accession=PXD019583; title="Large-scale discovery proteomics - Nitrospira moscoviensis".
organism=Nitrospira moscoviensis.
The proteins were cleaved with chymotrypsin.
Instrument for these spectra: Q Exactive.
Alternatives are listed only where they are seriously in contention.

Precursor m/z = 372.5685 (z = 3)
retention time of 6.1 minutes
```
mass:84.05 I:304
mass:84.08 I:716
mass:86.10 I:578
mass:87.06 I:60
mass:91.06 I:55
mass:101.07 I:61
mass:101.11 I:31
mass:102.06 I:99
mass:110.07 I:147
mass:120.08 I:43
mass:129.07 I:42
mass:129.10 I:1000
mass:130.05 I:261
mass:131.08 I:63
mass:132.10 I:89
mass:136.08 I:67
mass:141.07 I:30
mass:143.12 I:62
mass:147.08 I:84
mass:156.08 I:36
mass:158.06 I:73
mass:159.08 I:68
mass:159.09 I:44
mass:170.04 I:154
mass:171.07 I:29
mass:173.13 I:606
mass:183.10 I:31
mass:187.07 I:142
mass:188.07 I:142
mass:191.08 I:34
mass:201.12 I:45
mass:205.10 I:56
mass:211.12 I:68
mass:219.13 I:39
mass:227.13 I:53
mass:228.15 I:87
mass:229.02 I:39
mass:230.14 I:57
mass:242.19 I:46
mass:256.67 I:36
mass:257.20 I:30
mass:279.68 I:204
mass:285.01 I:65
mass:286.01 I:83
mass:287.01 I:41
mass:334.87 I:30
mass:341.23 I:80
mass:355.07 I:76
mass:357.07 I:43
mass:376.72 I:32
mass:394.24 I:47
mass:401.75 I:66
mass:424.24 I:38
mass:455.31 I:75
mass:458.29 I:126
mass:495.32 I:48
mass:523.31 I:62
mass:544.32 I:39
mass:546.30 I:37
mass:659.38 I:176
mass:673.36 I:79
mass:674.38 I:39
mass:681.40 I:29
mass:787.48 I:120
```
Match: SLKKGQRVSL
Confidence: 95%
Runners-up: nothing close
Mods: none | Chemical formula: C48H90N16O14 | Calculated mass: 1114.6822 Da | Bond coverage: 5 of 9 | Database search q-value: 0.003 | Organism: Nitrospira moscoviensis | Peptide ends: one end was not made by the enzyme | Residues whose order the peaks leave open: S1-L2, G5-V8
Peak identities: 84.05 = imm Q-NH3; 84.08 = imm K-NH3; 86.10 = imm L/I; 101.07 = imm Q; 101.11 = imm K; 132.10 = y(1); 173.13 = a(2); 201.12 = b(2); 219.13 = y(2); 394.24 = y(7) 2+; 458.29 = y(8) 2+; 659.38 = y(6); 787.48 = y(7)